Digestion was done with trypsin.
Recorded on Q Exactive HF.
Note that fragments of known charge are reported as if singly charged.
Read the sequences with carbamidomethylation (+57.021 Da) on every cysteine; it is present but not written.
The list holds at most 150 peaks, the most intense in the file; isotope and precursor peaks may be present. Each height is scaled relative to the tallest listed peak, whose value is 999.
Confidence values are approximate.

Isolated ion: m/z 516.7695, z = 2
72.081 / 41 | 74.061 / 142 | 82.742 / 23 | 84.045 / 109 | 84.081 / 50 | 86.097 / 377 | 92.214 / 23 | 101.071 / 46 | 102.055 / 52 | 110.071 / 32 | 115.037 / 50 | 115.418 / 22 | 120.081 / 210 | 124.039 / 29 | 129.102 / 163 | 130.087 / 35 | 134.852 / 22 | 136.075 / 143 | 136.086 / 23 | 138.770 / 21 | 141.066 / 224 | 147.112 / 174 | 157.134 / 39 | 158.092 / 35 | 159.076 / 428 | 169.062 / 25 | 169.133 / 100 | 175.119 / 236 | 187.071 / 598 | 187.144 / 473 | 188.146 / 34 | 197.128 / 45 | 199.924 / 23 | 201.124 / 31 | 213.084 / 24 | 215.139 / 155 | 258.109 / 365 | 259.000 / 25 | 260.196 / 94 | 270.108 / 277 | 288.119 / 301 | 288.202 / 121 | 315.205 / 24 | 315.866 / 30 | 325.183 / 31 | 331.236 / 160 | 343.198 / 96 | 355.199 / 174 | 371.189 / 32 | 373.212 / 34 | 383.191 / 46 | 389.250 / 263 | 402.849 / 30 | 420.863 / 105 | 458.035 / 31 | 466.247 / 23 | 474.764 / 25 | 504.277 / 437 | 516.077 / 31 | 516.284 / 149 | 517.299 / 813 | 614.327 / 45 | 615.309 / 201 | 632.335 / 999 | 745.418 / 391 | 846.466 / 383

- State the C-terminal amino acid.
  It is arginine (R).

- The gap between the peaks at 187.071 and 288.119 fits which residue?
  The gap equals 101.048 and corresponds to threonine (T), which has a residue mass of 101.048.

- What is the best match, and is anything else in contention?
  GETLQDTLR
Confidence: 99%

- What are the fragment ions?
  632.335 -> y5, 187.071 -> b2, 187.144 -> int(TL-CO), 504.277 -> y4, 159.076 -> a2, 745.418 -> y6, 846.466 -> y7, 86.097 -> imm L/I, 288.119 -> b3, 270.108 -> b3-H2O, 389.250 -> y3, 175.119 -> y1, 615.309 -> y5-NH3, 215.139 -> int(TL), 74.061 -> imm T, 288.202 -> y2, 84.045 -> imm E-H2O, 343.198 -> int(TLQ), 102.055 -> imm E, 101.071 -> imm Q, 383.191 -> b4-H2O, 197.128 -> int(TL-H2O), 614.327 -> y5-H2O, 158.092 -> y1-NH3, 373.212 -> y6++, 188.146 -> int(TL-CO) isotope, 169.062 -> b2-H2O